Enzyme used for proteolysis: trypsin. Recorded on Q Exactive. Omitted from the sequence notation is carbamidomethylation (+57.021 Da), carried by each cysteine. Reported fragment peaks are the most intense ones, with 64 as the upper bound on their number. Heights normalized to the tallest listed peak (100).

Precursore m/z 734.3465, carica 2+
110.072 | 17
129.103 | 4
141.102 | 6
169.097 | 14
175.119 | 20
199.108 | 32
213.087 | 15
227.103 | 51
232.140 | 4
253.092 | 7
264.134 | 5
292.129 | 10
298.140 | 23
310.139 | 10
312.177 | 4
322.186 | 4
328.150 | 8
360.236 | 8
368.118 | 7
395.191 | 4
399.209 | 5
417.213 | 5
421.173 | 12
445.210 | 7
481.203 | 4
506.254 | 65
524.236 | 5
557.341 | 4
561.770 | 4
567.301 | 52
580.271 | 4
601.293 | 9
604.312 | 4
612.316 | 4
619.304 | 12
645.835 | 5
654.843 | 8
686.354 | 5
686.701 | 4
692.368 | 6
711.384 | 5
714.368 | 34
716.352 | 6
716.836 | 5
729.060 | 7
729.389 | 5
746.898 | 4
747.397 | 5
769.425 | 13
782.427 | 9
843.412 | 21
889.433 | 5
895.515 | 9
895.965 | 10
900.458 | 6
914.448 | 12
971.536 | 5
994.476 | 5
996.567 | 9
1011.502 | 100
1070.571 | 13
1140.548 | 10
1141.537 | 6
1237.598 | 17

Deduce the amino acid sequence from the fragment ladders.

Precursor at m/z 734.3465 and 2+, hence neutral mass 1466.678 Da.

y ladder from the C-terminus, baseline water + proton = 19.018:
y1 175.119: +156.101 = R
y2 312.177: +137.058 = H
y3 399.209: +87.032 = S
y5 567.301: +168.092 = maybe A + P; order not shown
y6 714.368: +147.067 = F
y7 843.412: +129.044 = E
y8 914.448: +71.036 = A
y9 1011.502: +97.054 = P
y10 1140.548: +129.046 = E
y11 1237.598: +97.050 = P
Remaining mass between the last y ion and MH+: 230.09 = maybe E + T; order not shown

So far the sequence reads [230.09 Da]PEPAEF[168.092 Da]SHR, with masses in place of the unread parts.

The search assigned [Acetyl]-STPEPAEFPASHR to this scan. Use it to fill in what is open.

[Acetyl]-ST accounts for the 230.09 gap (calc. 230.090).
PA accounts for the 168.092 gap (calc. 168.090).
The peptide's calculated mass is 1466.679 Da.

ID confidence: 99%
Peak assignments:
175.119: y1
312.177: y2
399.209: y3
567.301: y5
714.368: y6
843.412: y7
914.448: y8
1011.502: y9
506.254: y9++
1140.548: y10
1237.598: y11
619.304: y11++
328.150: b3
994.476: y9-NH3
561.770: y10-H2O++
213.087: b2-H2O
310.139: b3-H2O
141.102: int PA-CO
169.097: int PA
199.108: int TP
227.103: int PE
298.140: int EPA
395.191: int PEPA
445.210: int PAEF
524.236: int PEPAE
110.072: H immonium